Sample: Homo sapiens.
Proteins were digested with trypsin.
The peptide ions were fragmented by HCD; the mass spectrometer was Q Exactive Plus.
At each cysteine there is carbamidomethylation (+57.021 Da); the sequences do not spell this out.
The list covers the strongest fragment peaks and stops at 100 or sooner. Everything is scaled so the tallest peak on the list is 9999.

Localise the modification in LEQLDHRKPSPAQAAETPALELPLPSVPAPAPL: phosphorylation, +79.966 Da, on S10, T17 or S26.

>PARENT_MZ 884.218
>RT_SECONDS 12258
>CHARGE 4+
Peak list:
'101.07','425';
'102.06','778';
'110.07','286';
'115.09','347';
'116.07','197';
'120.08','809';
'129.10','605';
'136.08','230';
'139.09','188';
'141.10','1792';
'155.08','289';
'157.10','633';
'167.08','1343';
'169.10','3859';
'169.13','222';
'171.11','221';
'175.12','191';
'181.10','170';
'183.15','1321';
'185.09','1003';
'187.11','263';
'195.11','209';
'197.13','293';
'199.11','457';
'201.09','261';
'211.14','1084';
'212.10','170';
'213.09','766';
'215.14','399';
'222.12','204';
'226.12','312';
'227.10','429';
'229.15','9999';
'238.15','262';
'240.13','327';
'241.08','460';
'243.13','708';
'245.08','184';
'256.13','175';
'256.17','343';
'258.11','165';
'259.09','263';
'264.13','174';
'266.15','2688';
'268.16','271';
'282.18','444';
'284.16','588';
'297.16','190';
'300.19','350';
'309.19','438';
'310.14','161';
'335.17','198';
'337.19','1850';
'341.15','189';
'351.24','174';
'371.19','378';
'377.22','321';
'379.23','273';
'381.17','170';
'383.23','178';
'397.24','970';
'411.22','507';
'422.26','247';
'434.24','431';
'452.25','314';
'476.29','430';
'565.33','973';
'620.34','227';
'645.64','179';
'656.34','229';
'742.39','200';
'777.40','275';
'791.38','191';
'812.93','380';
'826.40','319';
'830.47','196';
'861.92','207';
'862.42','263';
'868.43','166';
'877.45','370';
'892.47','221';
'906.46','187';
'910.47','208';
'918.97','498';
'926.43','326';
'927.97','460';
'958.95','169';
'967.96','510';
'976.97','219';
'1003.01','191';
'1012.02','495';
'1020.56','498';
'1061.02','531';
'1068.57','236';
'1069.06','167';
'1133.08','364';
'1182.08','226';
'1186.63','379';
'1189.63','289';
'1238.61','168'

Supporting ion data: b14 2+ at 826.40, b15 2+ at 861.92 and b16 2+ at 926.43. Fit: S10, not T17. For b14 2+ at 826.40, b16 2+ at 926.43 and b19 2+ at 1061.02, S10 gives a match and placement on S26 gives none. It sits on S10: LEQLDHRKPS[+79.9663]PAQAAETPALELPLPSVPAPAPL.

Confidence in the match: 99%
Annotation: [(101.07, "imm Q"), (102.06, "imm E"), (110.07, "imm H"), (211.14, "y2-H2O"), (215.14, "a2"), (229.15, "y2"), (240.13, "internal APA"), (243.13, "b2"), (266.15, "internal PAP"), (268.16, "internal VPA"), (282.18, "y3-H2O"), (284.16, "internal PSV"), (297.16, "internal PAQ"), (300.19, "y3"), (337.19, "internal PAPA"), (371.19, "b3"), (379.23, "y4-H2O"), (383.23, "internal TPAL"), (397.24, "y4"), (411.22, "internal PALE"), (422.26, "internal HRK"), (434.24, "internal PAPAP"), (452.25, "internal PSVPA"), (565.33, "y6"), (812.93, "b15-H3PO4 2+"), (826.40, "b14 2+"), (830.47, "y9-H2O"), (861.92, "b15 2+"), (862.42, "b15 2+ iso1"), (877.45, "b16-H3PO4 2+"), (892.47, "b7"), (926.43, "b16 2+"), (927.97, "b17-H3PO4 2+"), (967.96, "b17-H2O 2+"), (976.97, "b17 2+"), (1012.02, "b19-H3PO4 2+"), (1020.56, "b8"), (1061.02, "b19 2+"), (1068.57, "b20-H3PO4 2+"), (1133.08, "b21-H3PO4 2+"), (1182.08, "b21 2+"), (1186.63, "b10-H3PO4"), (1189.63, "b22-H3PO4 2+"), (1238.61, "b22 2+")]